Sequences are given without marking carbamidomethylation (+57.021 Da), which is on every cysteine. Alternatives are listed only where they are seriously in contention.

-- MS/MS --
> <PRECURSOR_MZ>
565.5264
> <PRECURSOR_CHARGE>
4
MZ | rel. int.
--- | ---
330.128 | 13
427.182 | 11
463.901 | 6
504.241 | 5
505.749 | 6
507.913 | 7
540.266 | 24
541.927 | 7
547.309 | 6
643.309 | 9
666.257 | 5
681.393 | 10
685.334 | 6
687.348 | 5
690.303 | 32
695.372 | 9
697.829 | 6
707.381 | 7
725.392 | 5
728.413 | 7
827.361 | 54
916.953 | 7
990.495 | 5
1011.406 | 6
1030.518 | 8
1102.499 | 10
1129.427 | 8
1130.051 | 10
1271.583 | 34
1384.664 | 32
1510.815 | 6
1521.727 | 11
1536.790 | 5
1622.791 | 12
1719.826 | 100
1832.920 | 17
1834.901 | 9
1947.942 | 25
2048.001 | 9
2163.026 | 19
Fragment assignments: internal DVD (330.13); b(4) (427.18); y(4) (504.24); y(13)³⁺ (507.91); b(5) (540.27); y(6) (690.30); y(7) (827.36); y(16)²⁺ (916.95); precursor²⁺ (1130.05); y(11) (1271.58); y(12) (1384.66); y(13) (1521.73); y(15) (1719.83); y(16) (1832.92); y(17) (1947.94)
Proposed peptides:
1) PDVDLPTHLGLHHHGEEAER 99%
PTMs: none
Chemical formula: C97H147N31O32
Mass error: -2.8 ppm
Intensity explained: 67%
Backbone bonds with an ion: 9 of 19
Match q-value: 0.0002
Taxon: Mus musculus
Measured neutral mass: 2258.076 Da
Cleavage: one end was not made by the enzyme

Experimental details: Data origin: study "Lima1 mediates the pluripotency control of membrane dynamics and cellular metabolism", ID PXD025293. The sample derives from Mus musculus. Experimental condition: treatment: proximity-dependent biotinylation of Lima1 interactors; extract: anti-biotin antibody enrichment of biotinylated peptides. For digestion, trypsin was used. Measurements were performed with timsTOF Pro as the instrument. These are deconvoluted peaks, so an ion of higher charge, the precursor included, can appear at its 1+ m/z.